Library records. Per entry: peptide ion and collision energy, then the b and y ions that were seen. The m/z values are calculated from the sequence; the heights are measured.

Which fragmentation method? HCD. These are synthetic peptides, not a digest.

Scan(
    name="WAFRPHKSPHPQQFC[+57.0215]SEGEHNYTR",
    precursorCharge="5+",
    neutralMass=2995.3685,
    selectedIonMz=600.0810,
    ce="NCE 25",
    mz=[175.119,258.124,276.167,345.670,398.206,438.702,462.254,490.590,505.770,533.276,546.739,553.273,582.299,584.918,622.825,626.754,630.604,662.955,690.332,691.966,700.288,707.667,726.674,734.664,764.318,795.405,828.347,876.396,876.873],
    h=[1,7,1,7,2,8,3,4,1,3,2,7,4,100,45,3,2,2,3,4,6,2,2,2,6,1,2,1,2],
    ion=["y1+","b2+","y2+","y5++","b6++","y7++","b7++","b12+++","b8++","b13+++","y9++","y4+","b14+++","y14+++","b10++","y10++","y15+++","y16+++","y5+","y17+++","y11++","b17+++","b18+++","y18+++","y12++","b6+","y13++","y7+","y14++"]
)

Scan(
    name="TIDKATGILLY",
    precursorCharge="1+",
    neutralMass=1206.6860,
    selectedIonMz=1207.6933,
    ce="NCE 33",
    mz=[215.139,330.166,458.261,529.298,630.346,687.367,800.451,878.535,913.535,993.562,1026.619],
    h=[23,23,21,92,45,42,100,10,83,5,50],
    ion=["b2+","b3+","b4+","b5+","b6+","b7+","b8+","y8+","b9+","y9+","b10+"]
)

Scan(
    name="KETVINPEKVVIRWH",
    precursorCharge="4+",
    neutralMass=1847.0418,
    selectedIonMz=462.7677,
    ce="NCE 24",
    mz=[156.077,258.145,286.176,306.174,313.196,342.156,343.198,355.708,356.210,359.193,388.561,405.243,413.243,426.575,458.261,464.270,469.290,497.293,498.257,530.975,533.811,564.998,571.345,573.990,582.338,611.341,639.359,685.388,695.901,710.410,745.436,809.478,937.573],
    h=[11,7,2,1,1,3,3,2,1,3,62,12,1,10,63,4,18,4,5,12,9,2,30,9,100,12,26,11,13,12,5,8,3],
    ion=["y1+","b2+","b5++","y4++","y7+++","y2+","b6++","y5++","y8+++","b3+","y9+++","y6++","b11+++","y10+++","b4+","y11+++","y7++","y12+++","y3+","y13+++","y8++","b14+++","b5+","y14+++","y9++","y4+","y10++","b6+","y11++","y5+","y12++","y6+","y7+"]
)

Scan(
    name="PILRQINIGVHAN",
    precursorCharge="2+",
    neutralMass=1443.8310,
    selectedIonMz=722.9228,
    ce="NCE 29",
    mz=[133.061,341.157,497.247,503.314,552.848,621.378,656.896,835.515,948.599,1005.620,1104.689],
    h=[7,49,13,19,12,100,53,9,12,15,81],
    ion=["y1+","y3+","y5+","b9++","b10++","b11++","b12++","b7+","b8+","b9+","b10+"]
)

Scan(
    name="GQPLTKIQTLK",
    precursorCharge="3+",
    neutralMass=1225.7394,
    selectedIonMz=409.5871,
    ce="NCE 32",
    mz=[147.113,186.087,260.197,313.187,361.245,365.745,416.269,472.811,489.303,521.337,602.387,730.482,831.530,944.614],
    h=[53,78,13,3,18,6,22,22,21,53,37,29,100,26],
    ion=["y1+","b2+","y2+","b6++","y3+","y6++","y7++","y8++","y4+","y9++","y5+","y6+","y7+","y8+"]
)

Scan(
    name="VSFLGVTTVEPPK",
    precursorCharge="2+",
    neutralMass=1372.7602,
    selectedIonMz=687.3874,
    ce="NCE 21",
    mz=[147.113,187.108,244.166,334.176,341.218,447.260,470.261,504.282,569.329,594.337,603.350,637.853,670.377,704.398,771.425,870.493,927.515,1033.556,1040.599,1187.667,1274.699],
    h=[7,13,3,32,60,25,8,12,4,31,14,6,13,5,49,21,100,13,25,8,4],
    ion=["y1+","b2+","y2+","b3+","y3+","b4+","y4+","b5+","y5+","y11++","b6+","y12++","y6+","b7+","y7+","y8+","y9+","b10+","y10+","y11+","y12+"]
)

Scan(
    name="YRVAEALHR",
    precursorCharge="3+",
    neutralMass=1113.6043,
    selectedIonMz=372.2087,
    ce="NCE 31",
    mz=[156.593,175.119,210.124,213.135,245.642,248.653,310.164,312.178,313.174,320.172,345.682,419.240,425.262,476.278,490.277,496.299,619.320,625.342,690.357,696.379,795.447,803.441],
    h=[23,56,1,14,2,8,4,100,13,33,1,27,54,4,47,43,89,12,42,4,1,5],
    ion=["y2++","y1+","b3++","y3++","b4++","y4++","b5++","y2+","y5++","b2+","b6++","b3+","y3+","y8++","b4+","y4+","b5+","y5+","b6+","y6+","y7+","b7+"]
)

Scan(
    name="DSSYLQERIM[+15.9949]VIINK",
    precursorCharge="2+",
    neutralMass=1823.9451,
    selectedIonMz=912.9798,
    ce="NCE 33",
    mz=[147.113,203.066,261.156,290.098,374.240,453.162,487.324,490.228,546.770,566.246,586.392,620.287,669.822,811.950,855.466,979.448,1092.532,1239.567,1259.714,1338.636,1372.798,1451.720,1564.804,1678.847],
    h=[32,6,100,12,53,11,21,7,7,9,7,42,17,4,7,22,16,25,8,36,5,44,24,7],
    ion=["y1+","b2+","y2+","b3+","y3+","b4+","y4+","b8++","b9++","b5+","y5+","b10++","b11++","y13++","y14++","b8+","b9+","b10+","y10+","b11+","y11+","b12+","b13+","b14+"]
)

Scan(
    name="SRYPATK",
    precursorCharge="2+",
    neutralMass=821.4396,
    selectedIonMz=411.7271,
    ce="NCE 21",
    mz=[147.113,244.140,248.160,338.674,407.204,416.250,575.294,579.314,676.341],
    h=[60,9,35,11,12,11,79,14,100],
    ion=["y1+","b2+","y2+","b6++","b3+","y4+","b5+","y5+","b6+"]
)

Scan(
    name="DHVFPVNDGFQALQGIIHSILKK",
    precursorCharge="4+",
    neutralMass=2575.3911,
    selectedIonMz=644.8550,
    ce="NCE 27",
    mz=[147.113,253.093,275.208,298.645,348.179,352.162,405.201,462.714,483.636,491.225,499.230,504.832,532.659,564.759,568.861,596.283,625.403,628.023,628.788,660.922,664.307,693.397,695.351,724.951,798.485,809.394,826.996,838.551,884.509,924.421,941.531,981.442,1128.511,1136.715],
    h=[6,8,5,26,9,19,8,17,10,21,75,17,9,6,17,33,49,14,6,100,8,11,42,93,37,13,46,5,41,6,58,32,6,4],
    ion=["y1+","b2+","y2+","b5++","b6++","b3+","b7++","b8++","y13+++","b9++","b4+","y9++","y14+++","b10++","y10++","b5+","y11++","y17+++","b11++","y12++","b12++","y19+++","b6+","y13++","y14++","b7+","y15++","y7+","y16++","b8+","y17++","b9+","b10+","y10+"]
)

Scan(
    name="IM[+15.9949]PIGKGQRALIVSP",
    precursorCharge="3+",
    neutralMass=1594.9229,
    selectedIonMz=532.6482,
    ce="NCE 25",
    mz=[116.071,203.103,261.127,302.171,358.180,471.264,528.285,534.803,563.341,591.345,619.883,647.887,668.409,697.421,740.937,741.927,940.557],
    h=[100,75,58,2,1,4,1,1,1,10,2,28,60,55,62,28,1],
    ion=["y1+","y2+","b2+","y3+","b3+","b4+","b5+","b10++","y11++","b11++","y12++","b12++","y13++","b13++","b14++","y14++","y9+"]
)

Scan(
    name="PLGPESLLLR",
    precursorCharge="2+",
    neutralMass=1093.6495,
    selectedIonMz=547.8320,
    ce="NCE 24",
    mz=[175.119,211.144,268.166,414.253,442.764,499.306,827.499,884.520,997.604],
    h=[7,43,21,8,11,15,21,100,12],
    ion=["y1+","b2+","b3+","y7++","y8++","y9++","y7+","y8+","y9+"]
)

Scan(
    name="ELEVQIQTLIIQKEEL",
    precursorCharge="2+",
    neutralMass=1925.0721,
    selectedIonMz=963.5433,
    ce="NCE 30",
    mz=[243.134,372.177,518.282,599.304,646.341,712.388,759.425,1327.783],
    h=[85,100,85,52,37,29,47,37],
    ion=["b2+","b3+","y4+","b5+","y5+","b6+","y6+","y11+"]
)

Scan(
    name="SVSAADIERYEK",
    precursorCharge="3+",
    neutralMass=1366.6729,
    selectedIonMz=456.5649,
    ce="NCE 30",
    mz=[147.113,187.108,220.113,276.155,419.227,476.740,512.259,547.777,591.293,595.320,640.828,724.362,837.446,952.473,1023.511],
    h=[48,28,3,17,13,10,39,23,100,8,3,22,27,28,30],
    ion=["y1+","b2+","y3++","y2+","y6++","y7++","y8++","y9++","y10++","y4+","y11++","y5+","y6+","y7+","y8+"]
)